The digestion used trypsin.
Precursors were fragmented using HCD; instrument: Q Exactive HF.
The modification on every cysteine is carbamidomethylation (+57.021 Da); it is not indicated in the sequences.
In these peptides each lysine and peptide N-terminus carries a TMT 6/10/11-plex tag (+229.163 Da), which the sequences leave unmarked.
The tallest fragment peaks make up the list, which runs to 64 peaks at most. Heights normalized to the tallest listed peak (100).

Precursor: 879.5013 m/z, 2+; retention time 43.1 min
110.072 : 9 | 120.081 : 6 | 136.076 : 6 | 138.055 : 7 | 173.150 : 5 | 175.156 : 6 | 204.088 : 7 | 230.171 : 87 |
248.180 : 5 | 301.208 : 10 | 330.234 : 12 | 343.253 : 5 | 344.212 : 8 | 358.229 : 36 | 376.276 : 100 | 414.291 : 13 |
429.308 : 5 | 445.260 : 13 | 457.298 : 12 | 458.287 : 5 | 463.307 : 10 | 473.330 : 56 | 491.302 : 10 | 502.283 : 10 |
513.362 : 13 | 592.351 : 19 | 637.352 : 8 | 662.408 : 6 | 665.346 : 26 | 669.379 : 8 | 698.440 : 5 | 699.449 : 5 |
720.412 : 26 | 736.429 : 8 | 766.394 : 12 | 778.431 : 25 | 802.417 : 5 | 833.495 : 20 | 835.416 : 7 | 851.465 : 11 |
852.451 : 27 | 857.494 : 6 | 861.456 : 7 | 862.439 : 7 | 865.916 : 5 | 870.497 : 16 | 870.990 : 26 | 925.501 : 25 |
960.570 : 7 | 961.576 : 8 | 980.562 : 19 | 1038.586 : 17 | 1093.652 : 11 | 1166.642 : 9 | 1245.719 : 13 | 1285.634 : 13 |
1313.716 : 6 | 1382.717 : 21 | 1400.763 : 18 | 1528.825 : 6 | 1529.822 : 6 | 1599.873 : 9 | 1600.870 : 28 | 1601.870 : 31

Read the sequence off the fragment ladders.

The precursor ion (m/z 879.5013, charge 2+) has a neutral mass of 1756.988 Da.

For the y series, read from the C-terminus and start from water plus a proton (19.018):
y1 376.276: +357.258 = K(+229.16)
y2 491.302: +115.026 = D
y3 592.351: +101.049 = T
y4 720.412: +128.061 = Q
y5 833.495: +113.083 = L/I
y6 980.562: +147.067 = F
y7 1093.652: +113.090 = L/I
y? 1400.763: +307.111 = a gap consistent with C(+57.02) + F
Final y -> MH+: 357.23 = Q with the terminal +229.16

b ions, from the N-terminus, starting at a proton (1.007):
b1 358.229: +357.222 = Q with the terminal +229.16
b2 445.260: +87.031 = S
b3 502.283: +57.023 = G
b4 665.346: +163.063 = Y
b5 778.431: +113.085 = L/I
b6 925.501: +147.070 = F
b7 1038.586: +113.085 = L/I
b8 1166.642: +128.056 = Q
b10 1382.717: +216.075 = a gap consistent with D + T, or E + S
MH+ less water exceeds the last b ion by 357.27, corresponding to K(+229.16)

Record: peptide QSGYLFIQTDK, matched; mass 1756.977 Da, calculated. Note that the steps do not separate L from I.

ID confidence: 0.99
Peak labels: [(120.081, "immonium F"), (136.076, "immonium Y"), (230.171, "cleaved tag"), (330.234, "a1"), (358.229, "b1"), (376.276, "y1"), (445.260, "b2"), (491.302, "y2"), (502.283, "b3"), (592.351, "y3"), (637.352, "a4"), (665.346, "b4"), (720.412, "y4"), (778.431, "b5"), (833.495, "y5"), (870.497, "precursor-H2O++"), (870.990, "precursor-NH3++"), (925.501, "b6"), (980.562, "y6"), (1038.586, "b7"), (1093.652, "y7"), (1166.642, "b8"), (1382.717, "b10"), (1400.763, "y10")]